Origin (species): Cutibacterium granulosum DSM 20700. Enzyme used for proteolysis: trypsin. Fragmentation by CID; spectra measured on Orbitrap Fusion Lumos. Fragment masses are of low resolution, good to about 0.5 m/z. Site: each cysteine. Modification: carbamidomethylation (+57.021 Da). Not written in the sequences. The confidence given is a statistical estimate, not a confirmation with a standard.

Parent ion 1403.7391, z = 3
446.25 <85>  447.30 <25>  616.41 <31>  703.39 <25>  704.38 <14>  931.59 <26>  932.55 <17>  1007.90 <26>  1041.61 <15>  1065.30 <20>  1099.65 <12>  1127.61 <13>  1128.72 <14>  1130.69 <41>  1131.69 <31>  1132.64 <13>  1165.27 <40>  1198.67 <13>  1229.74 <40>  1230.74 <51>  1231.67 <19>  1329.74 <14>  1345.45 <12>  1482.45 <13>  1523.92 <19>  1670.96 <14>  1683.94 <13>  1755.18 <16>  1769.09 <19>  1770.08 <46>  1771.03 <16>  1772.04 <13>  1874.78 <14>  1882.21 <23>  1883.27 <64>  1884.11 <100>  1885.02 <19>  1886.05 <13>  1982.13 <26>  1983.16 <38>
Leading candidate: SLMPQLLEQSPNALFVLVTNPCDVLTVVAQDISGLPSSR - 0.90
Modified residues: only the fixed ones
Theoretical neutral mass: 4208.1861 Da
Precursor error: +2.2 ppm
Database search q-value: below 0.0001
Source protein: L-lactate dehydrogenase (ldh, U1FA75)
Protein positions: 106-144
Measured neutral mass: 4208.195 Da
Peak annotations:
446.25,y4
1130.69,y11
1229.74,y12
1131.69,y11 M+1
616.41,y6
931.59,y9
1007.90,y19²⁺
703.39,y7
447.30,y4 M+1
1882.21,b17 or y35-H2O²⁺
1769.09,b16
932.55,y9 M+1
1041.61,b19²⁺ or y10-H2O
704.38,y7 M+1
1127.61,b10
1099.65,a10